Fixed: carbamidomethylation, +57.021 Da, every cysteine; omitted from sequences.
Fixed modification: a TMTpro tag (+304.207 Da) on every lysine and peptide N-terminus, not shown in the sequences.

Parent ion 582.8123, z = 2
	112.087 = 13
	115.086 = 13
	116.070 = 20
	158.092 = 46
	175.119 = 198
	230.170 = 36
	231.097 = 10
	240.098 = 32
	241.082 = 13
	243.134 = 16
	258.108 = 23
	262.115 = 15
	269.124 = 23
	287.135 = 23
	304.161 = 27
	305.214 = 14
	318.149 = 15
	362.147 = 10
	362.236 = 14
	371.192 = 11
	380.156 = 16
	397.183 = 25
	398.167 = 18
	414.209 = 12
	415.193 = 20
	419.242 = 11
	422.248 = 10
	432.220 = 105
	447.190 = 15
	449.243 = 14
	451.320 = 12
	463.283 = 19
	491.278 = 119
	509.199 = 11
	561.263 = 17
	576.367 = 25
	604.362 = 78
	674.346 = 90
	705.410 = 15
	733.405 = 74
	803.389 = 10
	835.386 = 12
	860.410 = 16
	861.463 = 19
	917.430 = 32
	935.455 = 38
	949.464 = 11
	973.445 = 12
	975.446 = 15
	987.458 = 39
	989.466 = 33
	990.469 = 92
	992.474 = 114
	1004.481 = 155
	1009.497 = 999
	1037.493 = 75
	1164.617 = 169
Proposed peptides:
1. GEIEQER 0.99
Mods: only the fixed ones | Bond coverage: 6 of 6 | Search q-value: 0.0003 | Observed mass: 1163.610 Da
Assigned peaks:
112.087  Imm-R-NH3
158.092  y1-NH3
175.119  y1
287.135  y2-NH3
304.161  y2
305.214  cleaved tag
362.236  b1
371.192  internal IEQ
414.209  y3-H2O
415.193  y3-NH3
432.220  y3
463.283  a2
491.278  b2
561.263  y4
576.367  a3
604.362  b3
674.346  y5
705.410  a4
733.405  b4
803.389  y6
861.463  b5
1164.617  prec

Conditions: Organism: Mus musculus. Sample details: material: chondrocytes; extract: total protein (unenriched); fraction: 06. Proteins were digested with trypsin. Spectra from Orbitrap Fusion Lumos.